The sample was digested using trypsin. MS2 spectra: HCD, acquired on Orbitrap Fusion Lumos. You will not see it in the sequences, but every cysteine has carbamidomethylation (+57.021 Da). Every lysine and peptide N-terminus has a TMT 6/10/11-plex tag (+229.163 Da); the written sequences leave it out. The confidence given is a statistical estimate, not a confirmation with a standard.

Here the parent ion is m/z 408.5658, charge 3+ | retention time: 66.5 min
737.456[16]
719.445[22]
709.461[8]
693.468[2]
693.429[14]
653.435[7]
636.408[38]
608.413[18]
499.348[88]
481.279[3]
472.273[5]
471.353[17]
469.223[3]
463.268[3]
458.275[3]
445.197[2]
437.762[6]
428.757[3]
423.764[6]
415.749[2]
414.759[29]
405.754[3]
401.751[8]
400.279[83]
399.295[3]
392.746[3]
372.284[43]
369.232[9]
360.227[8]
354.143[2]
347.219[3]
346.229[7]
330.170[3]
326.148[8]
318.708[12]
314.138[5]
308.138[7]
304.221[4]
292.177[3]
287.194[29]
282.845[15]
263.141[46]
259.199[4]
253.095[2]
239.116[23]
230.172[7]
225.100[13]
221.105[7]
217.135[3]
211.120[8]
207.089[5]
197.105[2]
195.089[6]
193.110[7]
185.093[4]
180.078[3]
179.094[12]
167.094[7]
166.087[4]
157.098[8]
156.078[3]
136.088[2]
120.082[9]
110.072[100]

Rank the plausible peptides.
#1 GIVHTHSPF - 0.99

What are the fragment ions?
H immonium 110.072
F immonium 120.082
internal-SP-CO 157.098
y(1)+ 166.087
internal-SP 185.093
internal-HS-CO 197.105
internal-HS-H2O 207.089
internal-HT-CO 211.120
internal-HT-H2O 221.105
internal-HS 225.100
cleaved tag 230.172
internal-HT 239.116
a(1)+ 259.199
y(2)+ 263.141
b(1)+ 287.194
internal-THS-H2O 308.138
b(4)++ 318.708
internal-THS 326.148
b(5)-H2O++ 360.227
b(5)++ 369.232
a(2)+ 372.284
b(2)+ 400.279
b(6)-H2O++ 428.757
b(6)++ 437.762
y(4)-H2O+ 469.223
a(3)+ 471.353
b(7)-H2O++ 472.273
b(7)++ 481.279
b(3)+ 499.348
a(4)+ 608.413
b(4)+ 636.408
a(5)+ 709.461
b(5)-H2O+ 719.445
b(5)+ 737.456